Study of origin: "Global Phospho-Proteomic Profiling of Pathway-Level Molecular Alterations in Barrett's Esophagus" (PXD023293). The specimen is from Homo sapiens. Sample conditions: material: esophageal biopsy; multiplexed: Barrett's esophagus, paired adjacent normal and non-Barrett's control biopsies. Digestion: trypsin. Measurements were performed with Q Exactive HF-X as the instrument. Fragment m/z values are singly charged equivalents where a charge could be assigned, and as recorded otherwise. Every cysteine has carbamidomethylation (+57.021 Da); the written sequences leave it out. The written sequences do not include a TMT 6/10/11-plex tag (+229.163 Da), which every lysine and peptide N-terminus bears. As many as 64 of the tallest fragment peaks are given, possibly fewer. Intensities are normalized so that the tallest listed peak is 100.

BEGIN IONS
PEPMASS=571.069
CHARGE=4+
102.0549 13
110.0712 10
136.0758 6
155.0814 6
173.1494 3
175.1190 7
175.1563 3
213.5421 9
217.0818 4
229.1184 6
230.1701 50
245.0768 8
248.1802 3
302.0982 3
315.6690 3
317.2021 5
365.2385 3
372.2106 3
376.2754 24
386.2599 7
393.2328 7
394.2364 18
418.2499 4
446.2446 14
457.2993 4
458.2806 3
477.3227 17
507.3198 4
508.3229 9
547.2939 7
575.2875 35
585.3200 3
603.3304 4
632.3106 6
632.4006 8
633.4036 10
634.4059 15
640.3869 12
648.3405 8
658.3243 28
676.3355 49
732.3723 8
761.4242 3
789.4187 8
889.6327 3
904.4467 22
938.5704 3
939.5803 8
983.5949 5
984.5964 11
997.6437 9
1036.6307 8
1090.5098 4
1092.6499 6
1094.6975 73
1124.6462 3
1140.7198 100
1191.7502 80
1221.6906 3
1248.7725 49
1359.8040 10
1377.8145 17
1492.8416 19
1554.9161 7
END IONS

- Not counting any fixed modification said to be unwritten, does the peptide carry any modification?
  No, nothing to report.

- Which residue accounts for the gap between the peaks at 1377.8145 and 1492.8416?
  gap=115.0271; residue=aspartate (D); residue mass=115.0269

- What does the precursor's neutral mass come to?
  Using (m/z − 1.00728) × 4, the mass is 2280.247 Da.

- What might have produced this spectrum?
  - SEETLDEGPPKYTK, probability 0.99

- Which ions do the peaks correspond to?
  immonium E: 102.0549
immonium Y: 136.0758
internal GP: 155.0814
internal DE-CO: 217.0818
internal LD: 229.1184
whole tag: 230.1701
internal DE: 245.0768
internal DEG: 302.0982
b1: 317.2021
y1: 376.2754
a2: 418.2499
b2: 446.2446
y2: 477.3227
a3: 547.2939
b3: 575.2875
y3: 640.3869
a4: 648.3405
b4-H2O: 658.3243
b4: 676.3355
a5: 761.4242
b5: 789.4187
b6: 904.4467
y4: 997.6437
b8: 1090.5098
y5: 1094.6975
y6: 1191.7502
y7: 1248.7725
y8-H2O: 1359.8040
y8: 1377.8145
y9: 1492.8416

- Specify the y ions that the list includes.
  y1, y2, y3, y4, y5, y6, y7, y8 and y9.

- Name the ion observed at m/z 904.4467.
  Ion b6 is the peak at m/z 904.4467: the first 6 residues (SEETLD), charge 1+.

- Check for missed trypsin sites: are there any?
  No cut occurred after K11, so the count is 1.

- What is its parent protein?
  Peptidyl-prolyl cis-trans isomerase FKBP3 (FKBP3, Q00688), residues 100 to 113.